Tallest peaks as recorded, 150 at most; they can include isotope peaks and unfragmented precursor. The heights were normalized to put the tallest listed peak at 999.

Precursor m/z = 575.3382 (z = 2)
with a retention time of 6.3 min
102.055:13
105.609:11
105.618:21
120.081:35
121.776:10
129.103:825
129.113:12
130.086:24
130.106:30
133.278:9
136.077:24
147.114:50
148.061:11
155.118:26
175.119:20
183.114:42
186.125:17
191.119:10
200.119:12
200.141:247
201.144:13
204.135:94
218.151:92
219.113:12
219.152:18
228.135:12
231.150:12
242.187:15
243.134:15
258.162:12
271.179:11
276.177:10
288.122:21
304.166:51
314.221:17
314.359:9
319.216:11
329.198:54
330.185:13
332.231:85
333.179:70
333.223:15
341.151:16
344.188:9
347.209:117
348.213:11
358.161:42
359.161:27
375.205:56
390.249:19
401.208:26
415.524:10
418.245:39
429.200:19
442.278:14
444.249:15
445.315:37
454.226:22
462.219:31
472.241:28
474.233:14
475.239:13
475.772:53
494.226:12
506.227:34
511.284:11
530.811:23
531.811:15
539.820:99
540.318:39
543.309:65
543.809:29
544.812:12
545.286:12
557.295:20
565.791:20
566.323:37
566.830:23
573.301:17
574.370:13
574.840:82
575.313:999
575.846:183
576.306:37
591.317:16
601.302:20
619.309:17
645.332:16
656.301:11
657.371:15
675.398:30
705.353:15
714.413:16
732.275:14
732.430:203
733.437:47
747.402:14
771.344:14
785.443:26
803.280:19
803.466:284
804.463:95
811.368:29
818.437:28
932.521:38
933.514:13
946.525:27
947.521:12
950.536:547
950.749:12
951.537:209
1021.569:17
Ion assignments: 102.06 E immonium, 120.08 F immonium, 129.10 y1-H2O, 130.09 y1-NH3, 130.11 y1-H2O M+1, 147.11 y1, 183.11 b2-NH3, 186.13 y2-H2O, 191.12 int(FA-CO), 200.14 b2, 201.14 b2 M+1, 204.14 y2, 219.11 int(FA), 242.19 int(IK), 243.13 int(EI), 288.12 int(GTE), 314.22 y3-H2O, 319.22 a3, 329.20 b3-H2O, 330.19 b3-NH3, 332.23 y3, 347.21 b3, 348.21 b3 M+1, 390.25 a4, 401.21 b8-NH3²⁺, 418.25 b4, 445.32 y4, 475.77 y9²⁺, 530.81 y10-H2O²⁺, 539.82 y10²⁺, 540.32 y10²⁺ M+1, 675.40 y6, 705.35 b7, 714.41 y7-H2O, 732.43 y7, 733.44 y7 M+1, 803.47 y8, 804.46 y8 M+1, 818.44 b8, 932.52 y9-H2O, 950.54 y9, 951.54 y9 M+1
Call: AKFAGTEIKGK [0.99]
Mods: none; Precursor mass error: +5.6 ppm; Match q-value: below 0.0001; Source protein: D-3-phosphoglycerate dehydrogenase (DEACI_0272, A0A8S0XAA9); Species: Acididesulfobacillus acetoxydans; Precursor neutral mass: 1148.662 Da

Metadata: Taxon: Acididesulfobacillus acetoxydans. Sample details: strain: DSM 29876; material: cells; medium: anoxic basal medium with glycerol and yeast extract; time: mid-exponential phase; treatment: sulfate as electron acceptor (20 mM sulfate). Proteins were subjected to digestion with trypsin. MS/MS on Orbitrap Exploris 480, fragmentation by HCD.